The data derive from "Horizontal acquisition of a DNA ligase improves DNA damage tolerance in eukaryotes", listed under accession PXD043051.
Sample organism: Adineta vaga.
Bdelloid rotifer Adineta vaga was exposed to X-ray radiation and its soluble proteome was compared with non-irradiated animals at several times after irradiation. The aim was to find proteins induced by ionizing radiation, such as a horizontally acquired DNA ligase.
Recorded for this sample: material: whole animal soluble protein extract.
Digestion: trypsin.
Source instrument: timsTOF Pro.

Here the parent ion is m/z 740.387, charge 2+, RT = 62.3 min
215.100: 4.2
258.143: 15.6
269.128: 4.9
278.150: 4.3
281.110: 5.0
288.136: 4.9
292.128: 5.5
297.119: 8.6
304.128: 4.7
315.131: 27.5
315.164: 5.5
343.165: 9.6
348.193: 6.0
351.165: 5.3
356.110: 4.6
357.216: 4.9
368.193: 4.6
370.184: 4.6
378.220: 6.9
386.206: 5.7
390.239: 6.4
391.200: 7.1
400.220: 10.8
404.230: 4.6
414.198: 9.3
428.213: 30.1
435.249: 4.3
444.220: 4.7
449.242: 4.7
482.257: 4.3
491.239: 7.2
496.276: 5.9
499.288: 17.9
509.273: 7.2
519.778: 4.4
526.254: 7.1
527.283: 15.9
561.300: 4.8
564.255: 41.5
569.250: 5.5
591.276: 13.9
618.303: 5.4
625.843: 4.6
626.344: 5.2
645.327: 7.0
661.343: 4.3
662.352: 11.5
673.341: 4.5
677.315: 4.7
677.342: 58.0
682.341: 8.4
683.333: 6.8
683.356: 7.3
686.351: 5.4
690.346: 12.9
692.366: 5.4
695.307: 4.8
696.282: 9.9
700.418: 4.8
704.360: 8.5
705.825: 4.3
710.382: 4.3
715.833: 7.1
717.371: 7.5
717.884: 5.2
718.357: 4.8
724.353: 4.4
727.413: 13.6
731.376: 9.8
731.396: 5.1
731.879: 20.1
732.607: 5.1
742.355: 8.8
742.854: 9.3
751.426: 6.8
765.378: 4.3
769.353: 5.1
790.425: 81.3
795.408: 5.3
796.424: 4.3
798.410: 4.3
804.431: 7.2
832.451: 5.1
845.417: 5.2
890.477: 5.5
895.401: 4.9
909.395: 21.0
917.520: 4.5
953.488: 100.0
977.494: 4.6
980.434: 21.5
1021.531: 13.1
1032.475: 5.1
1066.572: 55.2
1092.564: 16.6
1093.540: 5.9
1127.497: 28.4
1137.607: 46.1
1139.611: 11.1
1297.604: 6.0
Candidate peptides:
1. VN(deam)QALYLIC(cam)TGAR (low)
2. VN(deam)QALYLLC(cam)TGAR (low)
3. VNQ(deam)ALYLIC(cam)TGAR (very low)
Neutral mass: 1478.759 Da
Peaks accounted for under the best match:
- 215.100: b2
- 315.131: internal-N(deam)QA
- 315.164: a3
- 343.165: b3
- 348.193: internal-ALY
- 386.206: a4
- 390.239: internal-LYL
- 404.230: y4
- 414.198: b4
- 428.213: internal-N(deam)QAL
- 499.288: a5
- 509.273: b5-18
- 527.283: b5
- 564.255: y5
- 662.352: a6
- 677.342: y6
- 682.341: y12-17^2
- 690.346: b6
- 731.376: prec-18^2
- 731.879: prec-17^2
- 790.425: y7
- 953.488: y8
- 1066.572: y9
- 1137.607: y10